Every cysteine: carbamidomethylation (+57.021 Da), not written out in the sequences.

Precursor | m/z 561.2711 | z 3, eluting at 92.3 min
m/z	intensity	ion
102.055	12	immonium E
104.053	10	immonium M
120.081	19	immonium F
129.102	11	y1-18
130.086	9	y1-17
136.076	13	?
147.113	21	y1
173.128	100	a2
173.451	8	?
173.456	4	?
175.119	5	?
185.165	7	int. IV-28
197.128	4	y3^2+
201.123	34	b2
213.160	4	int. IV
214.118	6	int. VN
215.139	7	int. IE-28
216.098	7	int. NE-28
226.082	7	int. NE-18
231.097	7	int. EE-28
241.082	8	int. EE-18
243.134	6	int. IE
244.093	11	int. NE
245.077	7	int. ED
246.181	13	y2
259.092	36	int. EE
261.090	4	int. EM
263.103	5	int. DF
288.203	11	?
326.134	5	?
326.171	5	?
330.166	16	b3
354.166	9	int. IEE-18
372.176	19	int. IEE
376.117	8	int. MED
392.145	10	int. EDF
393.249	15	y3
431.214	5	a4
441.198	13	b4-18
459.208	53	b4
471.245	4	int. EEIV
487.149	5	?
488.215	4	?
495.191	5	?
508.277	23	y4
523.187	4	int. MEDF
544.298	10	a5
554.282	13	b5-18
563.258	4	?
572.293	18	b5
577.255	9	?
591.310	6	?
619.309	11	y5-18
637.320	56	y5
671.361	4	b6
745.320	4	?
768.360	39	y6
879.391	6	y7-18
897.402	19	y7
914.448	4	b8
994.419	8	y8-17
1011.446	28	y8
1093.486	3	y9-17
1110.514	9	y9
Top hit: SIEEIVNEMEDFVK
Probability correct: 99%
PTMs: none
Monoisotopic mass: 1680.7917 Da
Mass error: -0.1 ppm
Intensity explained: 90%
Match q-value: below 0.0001
Measured neutral mass: 1680.791 Da

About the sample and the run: The study covers Sulfurospirillum multivorans and Sulfurospirillum cavolei NBRC 109482. Cells lysed by bead mill; crude extract run briefly into SDS gel, band excised, reduced, alkylated, trypsin digested, ZipTip desalted; nano-LC C18 90 min gradient, Orbitrap Fusion DDA with HCD. The sample: material: cells; extract: crude extract, short SDS gel cleanup. The digestion used trypsin. The instrument was Orbitrap Fusion, and the fragmentation method was HCD.